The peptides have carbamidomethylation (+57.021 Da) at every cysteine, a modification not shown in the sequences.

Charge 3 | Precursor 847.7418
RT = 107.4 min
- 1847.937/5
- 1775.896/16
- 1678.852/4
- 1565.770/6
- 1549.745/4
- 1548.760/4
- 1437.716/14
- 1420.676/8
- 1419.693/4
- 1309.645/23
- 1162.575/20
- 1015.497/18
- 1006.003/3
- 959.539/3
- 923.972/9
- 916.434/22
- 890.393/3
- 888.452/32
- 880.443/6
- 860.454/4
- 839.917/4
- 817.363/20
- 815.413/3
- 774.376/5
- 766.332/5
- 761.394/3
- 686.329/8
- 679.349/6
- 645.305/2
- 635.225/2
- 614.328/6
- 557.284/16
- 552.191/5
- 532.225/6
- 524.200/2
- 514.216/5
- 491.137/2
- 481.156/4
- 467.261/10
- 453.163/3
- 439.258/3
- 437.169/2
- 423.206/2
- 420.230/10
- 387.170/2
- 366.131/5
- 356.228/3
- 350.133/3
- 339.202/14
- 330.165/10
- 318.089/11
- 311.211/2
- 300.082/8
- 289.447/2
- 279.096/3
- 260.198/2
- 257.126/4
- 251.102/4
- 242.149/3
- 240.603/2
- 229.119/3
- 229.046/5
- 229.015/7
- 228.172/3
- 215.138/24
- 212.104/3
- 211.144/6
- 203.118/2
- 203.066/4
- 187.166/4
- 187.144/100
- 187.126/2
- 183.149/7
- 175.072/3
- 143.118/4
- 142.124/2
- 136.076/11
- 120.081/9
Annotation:
ion	m/z
y2	260.198
y3	420.230
y4	557.284
y5	686.329
y6	817.363
y7	916.434
y8	1015.497
y9	1162.575
y10	1309.645
y11	1437.716
y12	1565.770
y13	1678.852
y13 2+	839.917
y14	1775.896
y14 2+	888.452
y15 2+	923.972
b2	215.138
b3	330.165
b5	532.225
b7	766.332
y11-H2O	1419.693
y11-NH3	1420.676
y12-NH3	1548.760
y12-H2O 2+	774.376
b5-H2O	514.216
a2	187.144
DS-CO internal	175.072
PL-CO internal	183.149
DS internal	203.066
PL internal	211.144
LD internal	229.119
LQ internal	242.149
DY-CO internal	251.102
QQ internal	257.126
DY internal	279.096
PLQ internal	339.202
DYA internal	350.133
SDY internal	366.131
QFF internal	423.206
SDYA internal	437.169
PLQQ internal	467.261
DSDY internal	481.156
PLQQF internal	614.328
PLQQFF internal	761.394
imm F	120.081
imm Y	136.076
Top candidate: TLDSDYAPLQQFFVVMEHCLK
Estimated probability: 99%
Precursor error: -1.7 ppm
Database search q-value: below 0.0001
Protein: Protein RUFY3 (RUFY3, Q7L099)
Position in protein: 93-113
Species: Homo sapiens
Neutral mass: 2540.204 Da
Residues whose order the peaks leave open: T1-L2, S4-D5, L20-K21

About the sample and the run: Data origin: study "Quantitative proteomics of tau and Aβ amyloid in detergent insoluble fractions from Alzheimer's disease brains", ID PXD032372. The sample under study is from Homo sapiens. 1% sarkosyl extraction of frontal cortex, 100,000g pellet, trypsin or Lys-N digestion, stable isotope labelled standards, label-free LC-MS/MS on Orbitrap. Recorded for this sample: material: frontal cortex; clinical group: Alzheimer's disease. Cleavage enzyme: trypsin. The mass spectrometer used was Orbitrap Eclipse, with HCD as the fragmentation method.